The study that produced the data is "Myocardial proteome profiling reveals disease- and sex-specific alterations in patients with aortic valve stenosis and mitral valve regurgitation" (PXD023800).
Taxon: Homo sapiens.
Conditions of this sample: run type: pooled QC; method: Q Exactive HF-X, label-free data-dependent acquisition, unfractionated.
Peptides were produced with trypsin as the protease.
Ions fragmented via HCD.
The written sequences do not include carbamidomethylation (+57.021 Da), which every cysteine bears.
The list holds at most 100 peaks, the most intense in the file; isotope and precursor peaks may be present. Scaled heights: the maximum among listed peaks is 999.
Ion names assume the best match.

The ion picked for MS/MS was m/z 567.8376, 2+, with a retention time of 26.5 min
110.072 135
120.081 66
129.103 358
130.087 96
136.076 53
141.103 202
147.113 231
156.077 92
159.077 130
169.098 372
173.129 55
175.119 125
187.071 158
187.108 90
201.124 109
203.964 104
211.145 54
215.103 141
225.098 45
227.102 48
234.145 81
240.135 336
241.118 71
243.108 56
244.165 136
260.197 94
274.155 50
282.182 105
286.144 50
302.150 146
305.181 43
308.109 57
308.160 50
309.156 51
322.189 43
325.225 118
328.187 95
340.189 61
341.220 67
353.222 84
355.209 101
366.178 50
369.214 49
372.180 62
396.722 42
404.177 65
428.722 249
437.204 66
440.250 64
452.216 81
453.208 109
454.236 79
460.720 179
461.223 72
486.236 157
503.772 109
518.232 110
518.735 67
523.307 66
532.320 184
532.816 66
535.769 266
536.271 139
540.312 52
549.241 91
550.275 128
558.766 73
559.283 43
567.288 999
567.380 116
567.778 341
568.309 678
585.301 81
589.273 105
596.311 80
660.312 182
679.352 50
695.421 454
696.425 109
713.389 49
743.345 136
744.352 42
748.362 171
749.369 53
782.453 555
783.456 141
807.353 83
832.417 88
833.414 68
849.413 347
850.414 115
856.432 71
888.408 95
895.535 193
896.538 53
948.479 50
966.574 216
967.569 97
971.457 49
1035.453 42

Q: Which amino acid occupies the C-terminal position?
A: Residue: lysine (K).

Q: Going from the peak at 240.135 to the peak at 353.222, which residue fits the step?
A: Observed 113.087, residue mass 113.084, matched to leucine or isoleucine (L/I).

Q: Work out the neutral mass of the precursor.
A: 1133.661 Da. Working: subtract the proton mass 1.00728 from the m/z, then multiply by 2.

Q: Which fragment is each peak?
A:
m/z 147.113: y1
m/z 244.165: y2
m/z 341.220: y3
m/z 695.421: y6
m/z 782.453: y7
m/z 895.535: y8
m/z 966.574: y9
m/z 532.320: y10++
m/z 169.098: b2
m/z 240.135: b3
m/z 353.222: b4
m/z 440.250: b5
m/z 129.103: y1-H2O
m/z 130.087: y1-NH3
m/z 523.307: y10-H2O++
m/z 141.103: a2
m/z 325.225: a4
m/z 282.182: int. PAL
m/z 369.214: int. PALS
m/z 696.425: y6 iso1
m/z 783.456: y7 iso1
m/z 896.538: y8 iso1
m/z 967.569: y9 iso1

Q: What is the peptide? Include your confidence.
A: APALSPTRPPK
ID confidence: 0.99
Other possibilities: none
Probable second peptide in the scan: DAVTYTEHAK (2+, m/z 567.78): b2 187.071, y3 355.209, y5 585.301, y6 748.362, y7 849.413, y8 948.479